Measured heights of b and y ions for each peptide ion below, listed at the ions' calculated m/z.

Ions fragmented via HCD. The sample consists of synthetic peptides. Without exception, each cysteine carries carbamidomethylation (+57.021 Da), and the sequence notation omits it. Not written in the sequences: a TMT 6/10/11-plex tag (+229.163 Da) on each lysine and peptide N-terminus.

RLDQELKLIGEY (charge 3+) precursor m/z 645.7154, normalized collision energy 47
182.081 [0.230] y1; 193.639 [0.150] b1++; 250.181 [0.030] b2++; 307.695 [1.000] b3++; 371.724 [0.070] b4++; 386.271 [0.250] b1;
436.245 [0.290] b5++; 492.787 [0.130] b6++; 499.355 [0.080] b2; 597.353 [0.500] y8++; 614.382 [0.490] b3; 671.416 [0.270] b7++;
727.958 [0.040] b8++; 742.441 [0.080] b4; 871.484 [0.280] b5; 984.568 [0.270] b6

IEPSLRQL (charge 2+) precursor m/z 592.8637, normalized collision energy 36
132.102 [0.040] y1; 260.160 [0.080] y2; 343.254 [0.410] b1; 416.262 [0.050] y3; 463.287 [0.640] b6++; 472.297 [1.000] b2;
527.316 [0.120] b7++; 529.346 [0.040] y4; 569.350 [0.060] b3; 616.378 [0.050] y5; 656.382 [0.360] b4; 713.430 [0.690] y6;
769.466 [0.220] b5; 842.473 [0.260] y7

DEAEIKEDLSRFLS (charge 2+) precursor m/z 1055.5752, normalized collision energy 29
345.197 [0.330] b1; 474.240 [0.170] b2; 545.277 [0.080] b3; 609.336 [0.080] y5; 674.319 [0.230] b4; 694.869 [0.140] b8++;
718.919 [0.110] y10++; 722.420 [0.900] y6; 751.411 [0.060] b9++; 787.404 [0.120] b5; 818.959 [0.220] y12++; 837.446 [0.150] y7;
872.978 [0.410] b11++; 883.480 [0.930] y13++; 946.512 [0.380] b12++; 1003.054 [1.000] b13++; 1323.747 [0.080] y9; 1388.731 [0.570] b8;
1436.831 [0.110] y10; 1636.911 [0.080] y12

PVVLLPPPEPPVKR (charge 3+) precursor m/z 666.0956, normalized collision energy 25
175.119 [0.020] y1; 413.279 [1.000] y5++; 426.291 [0.050] b2; 525.360 [0.070] b3; 574.853 [0.060] y8++; 623.379 [0.740] y9++;
638.444 [0.160] b4; 679.922 [0.080] y10++; 728.498 [0.010] y4; 736.464 [0.060] y11++; 751.528 [0.630] b5; 785.998 [0.060] y12++;
825.551 [0.050] y5; 835.532 [0.010] y13++; 848.581 [0.020] b6; 911.584 [0.020] b13++; 1051.646 [0.070] y7; 1148.699 [0.100] y8;
1171.729 [0.210] b9; 1245.752 [0.070] y9

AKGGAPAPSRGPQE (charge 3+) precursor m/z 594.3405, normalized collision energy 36
148.060 [0.050] y1; 301.207 [0.150] b1; 329.736 [0.110] b2++; 358.247 [0.050] b3++; 373.172 [0.110] y3; 385.693 [0.090] y7++;
386.758 [0.440] b4++; 422.276 [1.000] b5++; 430.193 [0.110] y4; 469.738 [0.040] y9++; 470.803 [0.170] b6++; 506.321 [0.970] b7++;
586.294 [0.030] y5; 598.364 [0.220] b9++; 658.465 [0.030] b2; 673.326 [0.050] y6; 676.414 [0.060] b10++; 740.907 [0.150] y13++;
770.379 [0.440] y7; 772.508 [0.050] b4; 841.416 [0.120] y8; 843.545 [0.150] b5; 938.469 [0.530] y9; 1009.506 [0.040] y10;
1011.635 [0.080] b7; 1066.528 [0.040] y11; 1123.549 [0.070] y12

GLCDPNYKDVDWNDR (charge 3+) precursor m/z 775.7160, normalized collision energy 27
175.119 [0.150] y1; 287.192 [0.010] b1; 400.276 [0.020] b2; 560.306 [0.010] b3; 590.268 [0.220] y4; 638.828 [0.010] y8++;
675.333 [0.650] b4; 703.879 [0.040] b8++; 705.295 [0.010] y5; 720.359 [0.020] y9++; 761.392 [0.180] b9++; 804.363 [0.070] y6;
810.926 [0.030] b10++; 825.907 [1.000] y11++; 868.440 [0.240] b11++; 919.390 [0.010] y7; 961.480 [0.010] b12++; 1049.492 [0.010] b7;
1076.015 [0.080] b14++

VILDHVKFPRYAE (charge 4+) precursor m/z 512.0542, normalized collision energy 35
148.060 [0.065] y1; 219.098 [0.032] y2; 329.239 [0.161] b1; 404.250 [0.452] b5++; 421.944 [0.194] b7+++; 442.323 [0.344] b2;
453.784 [0.075] b6++; 459.261 [0.237] y9+++; 470.967 [0.054] b8+++; 497.603 [0.021] y10+++; 538.262 [0.011] y4; 570.324 [1.000] y7++;
572.993 [0.011] y12+++; 609.706 [0.011] b11+++; 619.858 [0.688] y8++; 632.413 [0.011] b7++; 633.385 [0.032] b12+++; 635.315 [0.237] y5;
670.434 [0.731] b4; 688.388 [0.204] y9++; 705.947 [0.011] b8++; 745.901 [0.129] y10++; 782.383 [0.108] y6; 802.443 [0.021] y11++;
807.493 [0.043] b5; 858.985 [0.011] y12++

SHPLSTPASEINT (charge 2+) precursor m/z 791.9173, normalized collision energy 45
120.066 [0.020] y1; 234.108 [0.030] y2; 317.202 [0.270] b1; 426.742 [0.040] b6++; 454.261 [1.000] b2; 510.787 [0.020] b8++;
551.314 [0.060] b3; 664.398 [0.190] b4; 751.430 [0.100] b5; 852.478 [0.060] b6

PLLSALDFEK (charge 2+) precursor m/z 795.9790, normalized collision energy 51
327.223 [0.150] b1; 376.276 [0.490] y1; 440.307 [1.000] b2; 505.318 [0.120] y2; 553.391 [0.360] b3; 640.423 [0.320] b4;
652.387 [0.150] y3; 711.460 [0.070] b5; 939.571 [0.060] b7

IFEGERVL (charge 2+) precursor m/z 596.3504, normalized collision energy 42
132.102 [0.170] y1; 231.170 [0.290] y2; 343.254 [1.000] b1; 387.271 [0.480] y3; 481.269 [0.500] b6++; 516.314 [0.030] y4;
530.803 [0.040] b7++; 573.336 [0.540] y5; 619.365 [0.460] b3; 676.387 [0.390] b4; 702.378 [0.090] y6; 805.429 [0.340] b5;
849.446 [0.380] y7